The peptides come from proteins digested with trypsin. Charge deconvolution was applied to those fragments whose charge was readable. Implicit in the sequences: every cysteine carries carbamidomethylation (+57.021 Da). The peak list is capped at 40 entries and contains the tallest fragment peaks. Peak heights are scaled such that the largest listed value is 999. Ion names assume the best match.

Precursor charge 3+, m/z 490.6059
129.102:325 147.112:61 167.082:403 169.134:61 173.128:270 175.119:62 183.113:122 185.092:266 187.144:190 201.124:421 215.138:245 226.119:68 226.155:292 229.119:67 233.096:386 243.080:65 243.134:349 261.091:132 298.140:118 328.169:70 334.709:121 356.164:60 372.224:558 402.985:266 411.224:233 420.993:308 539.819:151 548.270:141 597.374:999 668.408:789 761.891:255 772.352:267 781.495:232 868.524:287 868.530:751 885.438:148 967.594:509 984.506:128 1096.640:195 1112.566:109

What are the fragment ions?
147.112: y1 +K
372.224: y3 +PQ
597.374: y5 +PK
668.408: y6 +A
334.709: y6 2+
781.495: y7 +I
868.524: y8 +S
967.594: y9 +V
1096.640: y10 +E
261.091: b2 +EM
129.102: y1-H2O
539.819: y10-H2O 2+
243.080: b2-H2O
356.164: b3-H2O
233.096: a2
173.128: int SI-CO
183.113: int SI-H2O
201.124: int SI
215.138: int IE-CO
226.119: int PQ
226.155: int PK
229.119: int EV
243.134: int IE

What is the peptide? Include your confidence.
EMIEVSIAPKPQK
Confidence: confident, 99%

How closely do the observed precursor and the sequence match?
From the calculated m/z, 490.6059, an error of -0.1 ppm follows.

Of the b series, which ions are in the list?
b2.